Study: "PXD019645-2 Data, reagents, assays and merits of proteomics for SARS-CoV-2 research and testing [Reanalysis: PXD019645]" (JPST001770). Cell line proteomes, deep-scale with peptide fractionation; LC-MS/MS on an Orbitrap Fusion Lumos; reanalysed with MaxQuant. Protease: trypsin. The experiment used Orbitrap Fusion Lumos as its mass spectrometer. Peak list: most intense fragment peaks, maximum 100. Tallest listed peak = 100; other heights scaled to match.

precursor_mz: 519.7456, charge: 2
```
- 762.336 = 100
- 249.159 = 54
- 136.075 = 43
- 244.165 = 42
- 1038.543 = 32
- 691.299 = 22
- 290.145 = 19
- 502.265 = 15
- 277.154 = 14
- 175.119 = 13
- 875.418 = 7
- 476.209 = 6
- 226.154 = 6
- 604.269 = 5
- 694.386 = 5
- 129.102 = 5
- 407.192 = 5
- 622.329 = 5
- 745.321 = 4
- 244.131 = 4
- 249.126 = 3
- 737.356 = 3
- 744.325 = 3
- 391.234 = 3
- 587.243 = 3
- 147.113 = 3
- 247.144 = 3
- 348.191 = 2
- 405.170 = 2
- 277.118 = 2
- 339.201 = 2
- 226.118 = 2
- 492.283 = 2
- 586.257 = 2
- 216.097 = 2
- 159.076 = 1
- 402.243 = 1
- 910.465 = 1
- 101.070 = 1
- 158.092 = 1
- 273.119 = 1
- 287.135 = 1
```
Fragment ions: 101.070 is imm(Q); 136.075 is imm(Y); 158.092 is y1-NH3; 159.076 is internal AS; 175.119 is y1; 216.097 is internal SQ; 249.159 is a2; 273.119 is y2-NH3; 277.154 is b2; 287.135 is internal ASQ; 290.145 is y2; 348.191 is b3; 405.170 is y3; 476.209 is y4; 586.257 is y5-H2O; 587.243 is y5-NH3; 604.269 is y5; 691.299 is y6; 744.325 is y7-H2O; 762.336 is y7; 875.418 is y8
Possible peptides:
* YIASQADDR (confident)
Mods: none | Calculated mass: 1037.4778 Da | Mass error: -1.1 ppm | Bonds covered: 8 of 8 | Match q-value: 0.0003 | Neutral mass: 1037.477 Da | Order not fixed by the main ion series: none